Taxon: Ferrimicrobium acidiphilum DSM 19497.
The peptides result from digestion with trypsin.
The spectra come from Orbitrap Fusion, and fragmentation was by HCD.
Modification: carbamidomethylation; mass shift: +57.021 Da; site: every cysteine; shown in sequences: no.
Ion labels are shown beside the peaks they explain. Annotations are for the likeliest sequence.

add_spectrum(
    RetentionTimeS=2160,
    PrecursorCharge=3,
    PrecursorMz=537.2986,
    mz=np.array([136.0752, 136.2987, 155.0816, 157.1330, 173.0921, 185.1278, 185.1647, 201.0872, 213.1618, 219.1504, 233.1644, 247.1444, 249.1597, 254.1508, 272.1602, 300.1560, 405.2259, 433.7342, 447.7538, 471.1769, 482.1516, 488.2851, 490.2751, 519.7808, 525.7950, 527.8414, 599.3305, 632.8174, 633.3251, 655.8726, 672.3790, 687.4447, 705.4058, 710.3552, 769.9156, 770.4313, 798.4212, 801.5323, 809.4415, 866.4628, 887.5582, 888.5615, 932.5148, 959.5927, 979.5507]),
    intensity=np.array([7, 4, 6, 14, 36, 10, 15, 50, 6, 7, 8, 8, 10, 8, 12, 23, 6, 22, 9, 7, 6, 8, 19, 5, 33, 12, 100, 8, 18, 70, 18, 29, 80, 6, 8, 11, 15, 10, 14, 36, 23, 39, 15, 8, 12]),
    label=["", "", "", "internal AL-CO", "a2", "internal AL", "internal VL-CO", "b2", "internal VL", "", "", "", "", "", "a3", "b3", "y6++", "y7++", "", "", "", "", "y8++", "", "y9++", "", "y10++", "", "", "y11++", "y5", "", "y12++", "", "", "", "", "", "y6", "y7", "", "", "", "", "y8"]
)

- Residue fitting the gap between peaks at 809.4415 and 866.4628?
  Difference 57.0213, in line with glycine (G) (residue mass 57.0215).

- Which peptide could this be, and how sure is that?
  AEVLFALGHQLQQR, high, 99%

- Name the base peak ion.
  Identity of m/z 599.3305: y10++ - the last 10 residues (FALGHQLQQR), charge 2+.

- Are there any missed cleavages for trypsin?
  No missed cleavages.

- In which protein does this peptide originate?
  Amidohydrolase (FEAC_09210, A0A0D8FWB9), residues 197 to 210.

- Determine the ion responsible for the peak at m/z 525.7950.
  The ion observed at m/z 525.7950 is y9++. It represents the last 9 residues (ALGHQLQQR), charge 2+.